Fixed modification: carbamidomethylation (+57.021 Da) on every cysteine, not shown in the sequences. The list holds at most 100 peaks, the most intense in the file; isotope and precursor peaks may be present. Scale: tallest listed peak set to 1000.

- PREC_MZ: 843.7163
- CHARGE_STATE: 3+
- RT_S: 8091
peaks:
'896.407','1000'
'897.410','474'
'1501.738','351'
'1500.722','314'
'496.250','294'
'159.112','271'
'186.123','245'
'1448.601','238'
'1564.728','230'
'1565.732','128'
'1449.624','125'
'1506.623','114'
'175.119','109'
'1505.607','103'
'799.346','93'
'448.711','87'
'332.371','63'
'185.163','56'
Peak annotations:
m/z 175.119: y(1) +R
m/z 496.250: y(4) +AYS
m/z 799.346: y(7) +STD
m/z 896.407: y(8) +P
m/z 448.711: y(8)²⁺
m/z 1448.601: b(12)
m/z 1505.607: b(13) +G
m/z 159.112: a(2)
m/z 186.123: GK internal
m/z 897.410: y(8) iso1
m/z 1506.623: b(13) iso1
Peptide call: SVDMDFRYDTAFGKPSTDAYSR
Confidence: 0.90
Competing matches: nothing close
Mass error: -0.3 ppm; Explained intensity: 71%; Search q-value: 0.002; Residues whose order the peaks leave open: S1-F12, S16-D18, A19-S21

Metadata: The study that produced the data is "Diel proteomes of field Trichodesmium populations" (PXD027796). Field populations of the nitrogen-fixing cyanobacterium Trichodesmium were sampled over a diel cycle in the subtropical Atlantic to follow day-night oscillations of the proteome. Colonies were collected in biological triplicate at several time points, and the study asks how photosynthesis and nitrogen fixation can occur together during the day. Sample conditions: organism: Trichodesmium; material: colonies of mixed morphology; setting: open ocean surface, subtropical Atlantic; extract: SDS protein extract, tryptic digest. For digestion, trypsin was used. MS/MS acquired on Q Exactive HF.